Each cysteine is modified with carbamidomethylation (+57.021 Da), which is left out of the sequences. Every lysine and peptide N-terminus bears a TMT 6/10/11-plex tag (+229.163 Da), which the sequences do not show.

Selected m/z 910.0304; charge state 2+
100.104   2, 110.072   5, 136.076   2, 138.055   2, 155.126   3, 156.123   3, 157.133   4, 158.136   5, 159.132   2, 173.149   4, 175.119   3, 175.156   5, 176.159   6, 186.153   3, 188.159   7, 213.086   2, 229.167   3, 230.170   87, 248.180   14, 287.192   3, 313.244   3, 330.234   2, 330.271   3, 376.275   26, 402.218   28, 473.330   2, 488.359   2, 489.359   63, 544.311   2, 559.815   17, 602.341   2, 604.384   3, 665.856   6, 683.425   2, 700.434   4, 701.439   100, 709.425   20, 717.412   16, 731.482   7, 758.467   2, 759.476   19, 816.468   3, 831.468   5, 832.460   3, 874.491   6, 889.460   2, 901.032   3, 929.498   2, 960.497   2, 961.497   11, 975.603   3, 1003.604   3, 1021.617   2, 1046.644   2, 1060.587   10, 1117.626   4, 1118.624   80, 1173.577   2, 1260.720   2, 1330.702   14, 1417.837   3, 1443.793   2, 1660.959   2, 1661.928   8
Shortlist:
1. GDKPFDPDLK (near certain, 99%)
Mods: only the fixed ones
Formula: C75[13C]12H138N15[15N]3O23
Mass error: -1.8 ppm
Backbone bonds with an ion: 8 of 9
Organism: Bos taurus
Identified fragments:
100.104   2 <none>, 110.072   5 <none>, 136.076   2 <none>, 138.055   2 <none>, 155.126   3 <none>, 156.123   3 <none>, 157.133   4 <none>, 158.136   5 <none>, 159.132   2 <none>, 173.149   4 <none>, 175.119   3 <none>, 175.156   5 <none>, 176.159   6 <none>, 186.153   3 <none>, 188.159   7 <none>, 213.086   2 <int(DP)>, 229.167   3 <none>, 230.170   87 <cleaved tag>, 248.180   14 <none>, 287.192   3 <b1>, 313.244   3 <none>, 330.234   2 <none>, 330.271   3 <none>, 376.275   26 <y1>, 402.218   28 <b2>, 473.330   2 <none>, 488.359   2 <none>, 489.359   63 <y2>, 544.311   2 <none>, 559.815   17 <b6(2+)>, 602.341   2 <none>, 604.384   3 <y3>, 665.856   6 <b8(2+)>, 683.425   2 <y4-18>, 700.434   4 <none>, 701.439   100 <y4>, 709.425   20 <y8(2+)>, 717.412   16 <int(DKPF)>, 731.482   7 <a3>, 758.467   2 <none>, 759.476   19 <b3>, 816.468   3 <y5>, 831.468   5 <none>, 832.460   3 <none>, 874.491   6 <none>, 889.460   2 <none>, 901.032   3 <precursor-18(2+)>, 929.498   2 <none>, 960.497   2 <none>, 961.497   11 <none>, 975.603   3 <a5>, 1003.604   3 <b5>, 1021.617   2 <none>, 1046.644   2 <none>, 1060.587   10 <y7>, 1117.626   4 <none>, 1118.624   80 <b6>, 1173.577   2 <none>, 1260.720   2 <none>, 1330.702   14 <b8>, 1417.837   3 <y8>, 1443.793   2 <b9>, 1660.959   2 <none>, 1661.928   8 <none>

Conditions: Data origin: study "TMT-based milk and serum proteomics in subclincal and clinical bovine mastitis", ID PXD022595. The sample derives from Bos taurus. Experimental condition: material: serum. The sample was digested using trypsin. Which instrument? Q Exactive.